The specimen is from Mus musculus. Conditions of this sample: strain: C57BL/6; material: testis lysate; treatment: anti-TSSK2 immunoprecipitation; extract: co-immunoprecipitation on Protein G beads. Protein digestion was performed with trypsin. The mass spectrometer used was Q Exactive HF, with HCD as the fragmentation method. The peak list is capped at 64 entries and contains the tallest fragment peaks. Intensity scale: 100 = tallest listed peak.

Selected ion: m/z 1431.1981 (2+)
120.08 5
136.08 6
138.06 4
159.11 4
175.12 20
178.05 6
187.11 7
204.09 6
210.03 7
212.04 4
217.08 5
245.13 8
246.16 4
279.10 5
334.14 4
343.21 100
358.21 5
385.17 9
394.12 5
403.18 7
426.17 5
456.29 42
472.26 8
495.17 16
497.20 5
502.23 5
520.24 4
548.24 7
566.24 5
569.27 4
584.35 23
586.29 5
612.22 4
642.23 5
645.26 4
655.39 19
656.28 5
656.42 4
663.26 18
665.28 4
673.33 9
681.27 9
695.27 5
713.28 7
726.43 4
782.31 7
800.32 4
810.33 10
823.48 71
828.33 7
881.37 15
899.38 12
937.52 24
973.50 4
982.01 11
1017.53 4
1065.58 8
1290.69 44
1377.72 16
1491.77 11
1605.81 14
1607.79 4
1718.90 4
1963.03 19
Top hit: SVTDYDFAPFLNNSPQQNPAAQLPAR, probability 0.99
Elemental formula: C127H189N35O41
Calculated mass: 2860.3780 Da
Error: +1.3 ppm
Matched intensity: 87%
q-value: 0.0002
Protein match: Unconventional myosin-VI (Myo6, Q64331)
Residues: 1110-1135
Order taken from the database: S1-V2, T3-D4, P9-F10, P15-Q16
Fragment annotation: immonium F at 120.08, immonium Y at 136.08, a2 at 159.11, y1 at 175.12, b2 at 187.11, internal TD at 217.08, internal PF at 245.13, y2 at 246.16, internal DY at 279.10, internal DFA at 334.14, y3 at 343.21, internal PFL at 358.21, b4-H2O at 385.17, internal DYD at 394.12, b4 at 403.18, internal YDF at 426.17, y4 at 456.29, internal PFLN at 472.26, internal TDYD at 495.17, internal YDFA at 497.20, b5-H2O at 548.24, b5 at 566.24, y5 at 584.35, y6 at 655.39, b6-H2O at 663.26, internal PFLNNS at 673.33, b6 at 681.27, y7 at 726.43, b7-H2O at 810.33, y8 at 823.48, b7 at 828.33, b8-H2O at 881.37, b8 at 899.38, y9 at 937.52, y18-NH3^2 at 973.50, y18^2 at 982.01, y19^2 at 1017.53, y10 at 1065.58, y12 at 1290.69, y13 at 1377.72, y14 at 1491.77, y15 at 1605.81, y16 at 1718.90, y18 at 1963.03